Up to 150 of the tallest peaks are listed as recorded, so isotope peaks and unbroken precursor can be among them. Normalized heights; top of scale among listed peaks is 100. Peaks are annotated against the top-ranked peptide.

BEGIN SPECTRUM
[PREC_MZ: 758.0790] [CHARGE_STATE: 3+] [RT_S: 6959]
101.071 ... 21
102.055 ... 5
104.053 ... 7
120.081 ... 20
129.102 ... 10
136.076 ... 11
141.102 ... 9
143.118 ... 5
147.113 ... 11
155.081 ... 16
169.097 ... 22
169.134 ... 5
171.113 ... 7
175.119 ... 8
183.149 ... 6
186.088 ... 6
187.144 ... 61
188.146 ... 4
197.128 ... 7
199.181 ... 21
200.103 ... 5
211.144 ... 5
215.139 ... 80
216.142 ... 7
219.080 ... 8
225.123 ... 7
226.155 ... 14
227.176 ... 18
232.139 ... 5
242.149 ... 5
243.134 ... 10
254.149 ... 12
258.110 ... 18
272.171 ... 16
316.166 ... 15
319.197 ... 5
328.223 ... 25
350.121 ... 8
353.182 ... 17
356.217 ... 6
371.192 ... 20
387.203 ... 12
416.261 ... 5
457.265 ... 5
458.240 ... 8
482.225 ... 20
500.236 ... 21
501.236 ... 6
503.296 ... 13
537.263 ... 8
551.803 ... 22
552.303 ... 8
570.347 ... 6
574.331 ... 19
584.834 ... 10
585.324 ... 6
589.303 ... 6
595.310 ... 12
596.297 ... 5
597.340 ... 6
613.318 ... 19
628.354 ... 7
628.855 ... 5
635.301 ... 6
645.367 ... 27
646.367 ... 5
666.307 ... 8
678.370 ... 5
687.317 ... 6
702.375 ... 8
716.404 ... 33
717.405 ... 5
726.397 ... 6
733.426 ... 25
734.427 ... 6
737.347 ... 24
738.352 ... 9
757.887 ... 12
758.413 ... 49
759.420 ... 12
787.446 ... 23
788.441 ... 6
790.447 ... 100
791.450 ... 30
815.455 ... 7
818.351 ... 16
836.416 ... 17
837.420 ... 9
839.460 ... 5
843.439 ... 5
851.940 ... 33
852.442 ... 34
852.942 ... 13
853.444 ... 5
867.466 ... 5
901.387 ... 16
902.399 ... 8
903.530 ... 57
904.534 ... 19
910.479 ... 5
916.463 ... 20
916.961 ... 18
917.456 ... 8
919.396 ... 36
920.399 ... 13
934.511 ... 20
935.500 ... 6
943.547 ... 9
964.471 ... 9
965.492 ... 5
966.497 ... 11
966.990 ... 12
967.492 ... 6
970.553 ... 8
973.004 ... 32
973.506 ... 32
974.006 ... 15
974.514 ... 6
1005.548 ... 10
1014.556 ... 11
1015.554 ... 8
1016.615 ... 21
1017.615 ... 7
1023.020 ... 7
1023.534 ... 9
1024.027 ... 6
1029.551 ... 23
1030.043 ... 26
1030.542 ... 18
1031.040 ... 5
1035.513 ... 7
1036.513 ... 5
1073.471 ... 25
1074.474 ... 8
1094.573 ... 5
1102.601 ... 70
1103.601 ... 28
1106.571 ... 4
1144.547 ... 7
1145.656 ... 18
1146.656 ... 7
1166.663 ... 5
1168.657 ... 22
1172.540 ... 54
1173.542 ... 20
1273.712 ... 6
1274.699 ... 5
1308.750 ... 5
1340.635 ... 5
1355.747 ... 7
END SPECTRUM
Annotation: 147.113 is y1, 537.263 is y4, 666.307 is y5, 737.347 is y6, 836.416 is y7, 964.471 is y8, 1035.513 is y9, 851.940 is y15(2+), 916.463 is y16(2+), 973.004 is y17(2+), 1029.551 is y18(2+), 215.139 is b2, 328.223 is b3, 570.347 is b5, 1166.663 is b10, 1308.750 is b12, 129.102 is y1-H2O, 843.439 is y15-NH3(2+), 197.128 is b2-H2O, 187.144 is a2, 356.217 is internal ILE, 101.071 is imm(Q), 102.055 is imm(E), 120.081 is imm(F), 188.146 is a2 iso1, 216.142 is b2 iso1, 738.352 is y6 iso1, 837.420 is y7 iso1, 852.442 is y15(2+) iso1, 852.942 is y15(2+) iso2, 853.444 is y15(2+) iso3, 916.961 is y16(2+) iso1, 917.456 is y16(2+) iso2, 973.506 is y17(2+) iso1, 974.006 is y17(2+) iso2, 974.514 is y17(2+) iso3, 1036.513 is y9 iso1
Ranked matches: {"TLILEPTRELAAQVAENFEK": "99%"}
Chemical formula: C101H166N26O33
Theoretical neutral mass: 2271.2111 Da
Backbone bonds with an ion: 12 of 19
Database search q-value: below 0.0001
Measured neutral mass: 2271.215 Da
Likely co-fragmented peptide: HGIDYTMTPGVPAFAAAASALGR/3 at m/z 758.71, with 175.119 is y1, 232.139 is y2, 416.261 is y4, 503.296 is y5, 574.331 is y6, 645.367 is y7, 716.404 is y8, 787.446 is y9, 818.351 is b7, 919.396 is b8, 934.511 is y10, 1005.548 is y11, 1073.471 is b10, 1102.601 is y12, 1172.540 is b11, 1340.635 is b13, 1355.747 is y15

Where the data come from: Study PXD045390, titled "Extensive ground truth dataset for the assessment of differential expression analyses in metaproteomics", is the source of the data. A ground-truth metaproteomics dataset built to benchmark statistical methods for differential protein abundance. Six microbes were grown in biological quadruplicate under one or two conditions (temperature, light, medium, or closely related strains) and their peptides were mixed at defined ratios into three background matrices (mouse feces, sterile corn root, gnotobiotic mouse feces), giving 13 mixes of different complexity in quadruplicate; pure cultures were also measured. Digestion enzyme: trypsin. The peptide ions were fragmented by HCD; the mass spectrometer was Orbitrap Exploris 480.